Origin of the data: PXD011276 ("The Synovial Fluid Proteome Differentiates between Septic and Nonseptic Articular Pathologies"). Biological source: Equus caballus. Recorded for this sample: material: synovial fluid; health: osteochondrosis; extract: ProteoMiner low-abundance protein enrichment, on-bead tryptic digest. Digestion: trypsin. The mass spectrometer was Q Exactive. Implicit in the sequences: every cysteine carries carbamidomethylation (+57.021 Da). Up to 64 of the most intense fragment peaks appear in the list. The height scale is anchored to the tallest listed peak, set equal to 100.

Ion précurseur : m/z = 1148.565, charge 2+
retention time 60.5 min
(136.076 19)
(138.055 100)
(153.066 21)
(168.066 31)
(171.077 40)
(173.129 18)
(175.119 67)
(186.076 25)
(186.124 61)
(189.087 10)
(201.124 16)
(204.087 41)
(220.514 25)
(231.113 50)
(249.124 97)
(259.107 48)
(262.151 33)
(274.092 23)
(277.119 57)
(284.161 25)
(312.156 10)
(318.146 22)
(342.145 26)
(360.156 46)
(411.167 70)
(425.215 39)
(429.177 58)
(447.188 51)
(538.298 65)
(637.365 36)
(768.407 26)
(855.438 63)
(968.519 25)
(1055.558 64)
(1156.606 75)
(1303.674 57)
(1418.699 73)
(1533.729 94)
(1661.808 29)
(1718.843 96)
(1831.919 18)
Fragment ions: 175.119 = y1 | 262.151 = y2 | 425.215 = y3 | 538.298 = y4 | 637.365 = y5 | 768.407 = y6 | 855.438 = y7 | 968.519 = y8 | 1055.558 = y9 | 1156.606 = y10 | 1303.674 = y11 | 1418.699 = y12 | 1533.729 = y13 | 1661.808 = y14 | 1718.843 = y15 | 1831.919 = y16 | 277.119 = b2 | 259.107 = b2-H2O | 360.156 = b3-H2O | 447.188 = b4-H2O | 249.124 = a2 | 171.077 = TS-H2O internal | 173.129 = SL-CO internal | 186.124 = GK internal | 189.087 = TS internal | 201.124 = SL internal | 318.146 = SMV internal | 136.076 = imm Y
Top hit: EFTSLGKDDFTSLSMVLYSR [99%]
Modifications: none
Formula: C102H158N24O34S
Calculated mass: 2295.1093 Da
Matched intensity: 73%
Bonds covered: 17 of 19
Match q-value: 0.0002
Protein match: Vitamin D-binding protein (GC, F6T0P6)
Location: 45-64
Stretches of unproven order: E1-F2, T3-S4